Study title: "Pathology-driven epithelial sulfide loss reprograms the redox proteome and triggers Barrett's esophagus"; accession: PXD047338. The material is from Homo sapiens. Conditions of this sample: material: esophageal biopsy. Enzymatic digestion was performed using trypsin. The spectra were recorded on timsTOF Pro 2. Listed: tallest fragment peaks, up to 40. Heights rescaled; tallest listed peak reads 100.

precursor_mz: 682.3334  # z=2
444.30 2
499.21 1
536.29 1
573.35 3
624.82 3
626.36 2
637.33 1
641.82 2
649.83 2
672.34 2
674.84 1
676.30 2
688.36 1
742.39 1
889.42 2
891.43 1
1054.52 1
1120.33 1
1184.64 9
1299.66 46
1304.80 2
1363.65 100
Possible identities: {"DLTQM(+15.99)ADELRR": 0.90}
Modified residues: oxidation on M5
Bond coverage: 4 of 10
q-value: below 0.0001
Protein match: N-alpha-acetyltransferase 10 (NAA10, P41227)
Position in protein: 150-160
Annotation: 444.30 = y(3), 573.35 = y(4), 624.82 = y(10)²⁺, 676.30 = b(6), 688.36 = y(5), 742.39 = y(6)-NH3, 889.42 = y(7)-NH3, 1184.64 = y(10)-CH4SO, 1363.65 = parent